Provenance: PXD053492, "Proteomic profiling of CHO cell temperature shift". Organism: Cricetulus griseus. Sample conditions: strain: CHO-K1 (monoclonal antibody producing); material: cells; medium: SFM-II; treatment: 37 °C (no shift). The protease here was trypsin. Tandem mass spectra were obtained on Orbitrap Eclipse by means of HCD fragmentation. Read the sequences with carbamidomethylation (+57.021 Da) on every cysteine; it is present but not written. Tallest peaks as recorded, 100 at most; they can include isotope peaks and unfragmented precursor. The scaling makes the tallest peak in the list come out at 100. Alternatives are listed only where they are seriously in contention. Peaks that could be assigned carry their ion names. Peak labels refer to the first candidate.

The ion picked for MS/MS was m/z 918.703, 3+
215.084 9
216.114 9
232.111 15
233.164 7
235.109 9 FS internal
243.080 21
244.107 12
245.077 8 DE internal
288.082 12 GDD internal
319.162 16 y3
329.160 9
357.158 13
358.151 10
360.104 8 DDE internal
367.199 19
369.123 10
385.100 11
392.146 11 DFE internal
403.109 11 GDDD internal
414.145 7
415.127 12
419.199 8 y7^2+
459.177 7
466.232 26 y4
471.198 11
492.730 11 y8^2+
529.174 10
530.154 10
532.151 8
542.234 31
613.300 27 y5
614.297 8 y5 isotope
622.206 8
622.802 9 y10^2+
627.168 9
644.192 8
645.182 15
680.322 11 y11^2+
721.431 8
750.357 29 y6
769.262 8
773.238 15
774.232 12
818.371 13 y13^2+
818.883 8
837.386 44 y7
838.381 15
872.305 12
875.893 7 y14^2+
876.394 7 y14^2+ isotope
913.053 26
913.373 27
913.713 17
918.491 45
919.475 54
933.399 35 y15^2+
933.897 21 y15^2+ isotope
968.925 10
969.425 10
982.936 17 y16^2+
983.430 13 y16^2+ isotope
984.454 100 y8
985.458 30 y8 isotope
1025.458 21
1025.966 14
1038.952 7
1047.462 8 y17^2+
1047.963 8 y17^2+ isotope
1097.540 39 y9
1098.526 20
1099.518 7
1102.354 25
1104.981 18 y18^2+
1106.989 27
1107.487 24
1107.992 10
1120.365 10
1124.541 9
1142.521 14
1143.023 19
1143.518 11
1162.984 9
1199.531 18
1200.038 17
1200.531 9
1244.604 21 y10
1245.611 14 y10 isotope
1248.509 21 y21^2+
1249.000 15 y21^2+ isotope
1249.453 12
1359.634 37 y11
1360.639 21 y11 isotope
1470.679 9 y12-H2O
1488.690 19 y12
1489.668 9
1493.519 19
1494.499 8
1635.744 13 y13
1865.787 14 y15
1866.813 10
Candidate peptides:
1. (pyro)-QM(ox)GDDDEVDDFEDFIFSHFFGDK (prob. 90%)
Formula: C123H160N26O45S | Explained intensity: 46% | Bond coverage: 17 of 22 | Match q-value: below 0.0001 | Measured neutral mass: 2753.087 Da